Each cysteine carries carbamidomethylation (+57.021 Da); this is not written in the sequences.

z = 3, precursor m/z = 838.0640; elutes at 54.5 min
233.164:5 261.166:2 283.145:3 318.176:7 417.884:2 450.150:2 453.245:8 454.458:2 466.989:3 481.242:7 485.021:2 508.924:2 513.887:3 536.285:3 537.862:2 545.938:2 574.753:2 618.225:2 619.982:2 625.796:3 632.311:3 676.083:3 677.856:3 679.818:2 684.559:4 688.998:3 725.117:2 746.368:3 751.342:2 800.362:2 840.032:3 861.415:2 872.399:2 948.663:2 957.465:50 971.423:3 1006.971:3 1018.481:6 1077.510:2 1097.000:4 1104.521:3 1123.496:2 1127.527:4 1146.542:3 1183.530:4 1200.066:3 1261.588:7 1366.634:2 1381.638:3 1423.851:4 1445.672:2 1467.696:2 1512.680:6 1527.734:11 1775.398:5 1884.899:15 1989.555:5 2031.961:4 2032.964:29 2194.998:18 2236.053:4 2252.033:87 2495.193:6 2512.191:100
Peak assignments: y6 (746.368) | y8 +PN (957.465) | y9 +F (1104.521) | y11 +DF (1366.634) | y15 (1884.899) | y16 +F (2031.961) | y17 +Y (2194.998) | y18 +G (2252.033) | y19++ +F (1200.066) | b3 +LFG (318.176) | b4 +Y (481.242) | b8 (1018.481) | b9 +K (1146.542) | b10 +D (1261.588) | b19++ (1183.530) | a2 (233.164) | precursor (2512.191)
Candidate: LFGYFENFKDFFPNENNELK (very high)
Backbone bonds with an ion: 12 of 19
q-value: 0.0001
From protein: Uncharacterized protein (SAMN05444388_11124, A0A1M5T826)
Taxon: Flavobacterium johnsoniae

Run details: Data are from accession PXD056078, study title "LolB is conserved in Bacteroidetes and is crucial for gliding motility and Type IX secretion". The sample derives from Flavobacterium johnsoniae. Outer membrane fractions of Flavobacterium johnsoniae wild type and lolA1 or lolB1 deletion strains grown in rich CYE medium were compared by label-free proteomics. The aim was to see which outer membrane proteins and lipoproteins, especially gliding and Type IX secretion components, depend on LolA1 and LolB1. Enzyme: trypsin. Instrument | timsTOF Pro.